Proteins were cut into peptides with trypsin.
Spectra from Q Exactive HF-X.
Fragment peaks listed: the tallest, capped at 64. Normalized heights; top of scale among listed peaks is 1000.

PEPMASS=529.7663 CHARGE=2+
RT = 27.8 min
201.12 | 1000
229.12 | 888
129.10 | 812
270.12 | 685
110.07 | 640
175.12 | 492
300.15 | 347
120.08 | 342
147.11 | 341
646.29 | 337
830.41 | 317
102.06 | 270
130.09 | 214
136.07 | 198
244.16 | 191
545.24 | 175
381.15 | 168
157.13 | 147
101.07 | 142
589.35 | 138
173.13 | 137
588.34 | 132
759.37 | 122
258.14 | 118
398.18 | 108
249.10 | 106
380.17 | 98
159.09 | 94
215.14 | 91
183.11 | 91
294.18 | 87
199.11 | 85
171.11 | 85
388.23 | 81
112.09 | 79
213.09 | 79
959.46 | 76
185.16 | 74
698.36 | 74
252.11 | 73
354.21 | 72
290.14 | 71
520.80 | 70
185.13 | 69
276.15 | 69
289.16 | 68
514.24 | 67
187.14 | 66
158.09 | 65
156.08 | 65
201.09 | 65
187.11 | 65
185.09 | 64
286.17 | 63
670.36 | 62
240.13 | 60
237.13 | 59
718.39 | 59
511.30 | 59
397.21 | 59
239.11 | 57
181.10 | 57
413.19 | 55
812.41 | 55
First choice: VEALTFQHN
Reliability: 99%
Competing matches: none close
PTMs: none
Elemental formula: C47H71N13O15
Precursor error: -1.1 ppm
Share of listed intensity explained: 57%
Cleavages seen: 7 of 8
Peptide ends: one end was not made by the enzyme
Stretches of unproven order: H8-N9
Peak identities: 101.07 = imm(Q) | 102.06 = imm(E) | 110.07 = imm(H) | 120.08 = imm(F) | 157.13 = internal AL-CO | 185.13 = internal AL | 187.14 = internal LT-CO | 201.09 = internal EA | 201.12 = a2 | 215.14 = internal LT | 229.12 = b2 | 252.11 = y2-H2O | 270.12 = y2 | 286.17 = internal ALT | 300.15 = b3 | 380.17 = y3-H2O | 381.15 = y3-NH3 | 398.18 = y3 | 413.19 = internal FQH | 514.24 = internal TFQH | 545.24 = y4 | 646.29 = y5 | 759.37 = y6 | 812.41 = y7-H2O | 830.41 = y7 | 959.46 = y8